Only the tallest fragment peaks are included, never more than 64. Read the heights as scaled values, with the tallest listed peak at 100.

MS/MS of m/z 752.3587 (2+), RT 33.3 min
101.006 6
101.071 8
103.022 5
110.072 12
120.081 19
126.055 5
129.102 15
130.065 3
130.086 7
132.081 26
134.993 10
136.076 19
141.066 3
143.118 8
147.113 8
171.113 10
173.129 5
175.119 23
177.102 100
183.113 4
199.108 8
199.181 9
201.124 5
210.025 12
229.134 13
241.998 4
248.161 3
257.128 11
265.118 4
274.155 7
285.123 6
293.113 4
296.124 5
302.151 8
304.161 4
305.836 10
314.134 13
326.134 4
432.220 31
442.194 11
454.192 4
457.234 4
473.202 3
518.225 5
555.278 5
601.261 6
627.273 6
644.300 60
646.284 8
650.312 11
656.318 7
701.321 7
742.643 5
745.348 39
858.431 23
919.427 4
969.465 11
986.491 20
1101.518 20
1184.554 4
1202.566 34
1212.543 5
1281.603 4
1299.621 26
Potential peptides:
#1 [Carbamidomethyl]-FPTDQLTPDQER	80%
Neutral mass: 1502.703 Da
Peak assignments: [(101.071, "immonium Q"), (120.081, "immonium F"), (171.113, "internal PT-CO"), (175.119, "y1"), (177.102, "a1"), (199.108, "internal PT"), (274.155, "a2"), (296.124, "internal PTD-H2O"), (302.151, "b2"), (304.161, "y2"), (314.134, "internal PTD"), (432.220, "y3"), (442.194, "internal PTDQ"), (518.225, "b4"), (555.278, "internal PTDQL"), (627.273, "y5-NH3"), (644.300, "y5"), (646.284, "b5"), (650.312, "y11++"), (745.348, "y6"), (858.431, "y7"), (969.465, "y8-NH3"), (986.491, "y8"), (1101.518, "y9"), (1184.554, "y10-H2O"), (1202.566, "y10"), (1281.603, "y11-H2O"), (1299.621, "y11")]

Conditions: The analysed material came from Homo sapiens. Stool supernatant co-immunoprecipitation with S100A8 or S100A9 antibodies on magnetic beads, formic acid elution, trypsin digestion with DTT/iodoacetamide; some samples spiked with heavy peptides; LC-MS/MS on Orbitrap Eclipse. The peptides come from proteins digested with trypsin. Fragmentation: HCD; instrument: Orbitrap Eclipse.